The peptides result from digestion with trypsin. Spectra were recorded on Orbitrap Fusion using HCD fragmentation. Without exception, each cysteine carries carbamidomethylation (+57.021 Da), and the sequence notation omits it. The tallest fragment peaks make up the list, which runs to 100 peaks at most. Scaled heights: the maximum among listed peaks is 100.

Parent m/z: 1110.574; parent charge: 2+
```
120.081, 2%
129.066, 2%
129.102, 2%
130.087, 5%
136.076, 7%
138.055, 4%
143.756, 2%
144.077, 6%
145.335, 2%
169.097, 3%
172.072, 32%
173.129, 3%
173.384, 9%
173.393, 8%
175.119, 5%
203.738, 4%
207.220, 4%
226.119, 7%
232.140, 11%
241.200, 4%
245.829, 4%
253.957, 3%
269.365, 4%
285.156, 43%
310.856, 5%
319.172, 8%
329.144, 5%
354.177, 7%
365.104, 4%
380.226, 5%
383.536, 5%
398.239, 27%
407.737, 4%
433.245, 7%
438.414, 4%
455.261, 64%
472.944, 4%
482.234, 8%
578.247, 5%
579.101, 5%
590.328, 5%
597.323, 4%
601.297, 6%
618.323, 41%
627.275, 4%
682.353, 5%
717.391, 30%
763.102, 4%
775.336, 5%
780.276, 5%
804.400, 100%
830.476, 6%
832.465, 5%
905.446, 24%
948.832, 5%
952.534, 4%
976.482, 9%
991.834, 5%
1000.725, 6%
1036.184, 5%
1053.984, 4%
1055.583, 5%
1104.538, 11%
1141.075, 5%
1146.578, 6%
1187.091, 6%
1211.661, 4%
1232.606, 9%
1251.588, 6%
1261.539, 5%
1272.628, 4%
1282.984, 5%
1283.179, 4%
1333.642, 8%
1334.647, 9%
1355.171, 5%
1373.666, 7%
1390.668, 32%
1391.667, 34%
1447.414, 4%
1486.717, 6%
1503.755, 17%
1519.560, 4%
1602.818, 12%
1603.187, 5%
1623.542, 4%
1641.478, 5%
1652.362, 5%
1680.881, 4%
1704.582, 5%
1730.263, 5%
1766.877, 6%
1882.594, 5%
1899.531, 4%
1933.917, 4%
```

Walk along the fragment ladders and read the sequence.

Precursor neutral mass is 2219.133 Da (m/z 1110.574, charge state 2+).

The y series goes from the C-terminus, and its starting value is water plus a proton (19.018):
y1 175.119: +156.101 = R
y2 232.140: +57.021 = G
y3 319.172: +87.032 = S
y4 482.234: +163.062 = Y
y ion 804.400: +322.166 = residues left unassigned
y ion 905.446: +101.046 = T
y ion 976.482: +71.036 = A
y ion 1104.538: +128.056 = Q
y ion 1232.606: +128.068 = Q
y ion 1333.642: +101.036 = T
y ion 1390.668: +57.026 = G
y ion 1503.755: +113.087 = L/I
y ion 1602.818: +99.063 = V
The last y ion falls 617.32 short of MH+, which corresponds to residues left unassigned

b ladder as read from the N-terminus, with a proton (1.007) as the base:
b ion 172.072: +171.065 = maybe G + N; order not shown
b ion 285.156: +113.084 = L/I
b ion 398.239: +113.083 = L/I
b ion 455.261: +57.022 = G
b ion 618.323: +163.062 = Y
b ion 717.391: +99.068 = V
b ion 830.476: +113.085 = L/I

The steps fix [171.065]LLGYVLGTQQAT[322.166]YSGR, where a mass stands for residues that they leave open. L stands for leucine or isoleucine, which have the same mass.

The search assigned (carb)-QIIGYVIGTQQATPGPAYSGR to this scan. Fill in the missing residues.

(carb)-Q weighs 171.064, for the gap of 171.065.
PGPA weighs 322.164, for the gap of 322.166.
Its calculated mass is 2219.133 Da, and the precursor gives 2219.133.

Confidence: 90%
Ion assignments: 804.400 [y8], 455.261 [b4], 285.156 [b2], 618.323 [b5], 1391.667 [y14+i], 172.072 [b1], 1390.668 [y14], 717.391 [b6], 398.239 [b3], 905.446 [y9], 1503.755 [y15], 1602.818 [y16], 1104.538 [y11], 232.140 [y2], 1232.606 [y12], 976.482 [y10], 1334.647 [y13+i], 319.172 [y3], 482.234 [y4], 1333.642 [y13], 226.119 [internal GPA], 136.076 [immonium Y], 433.245 [internal IGYV], 1486.717 [y15-NH3], 601.297 [b5-NH3], 830.476 [b7], 144.077 [a1], 590.328 [a5], 380.226 [b3-H2O], 175.119 [y1], 169.097 [internal PA]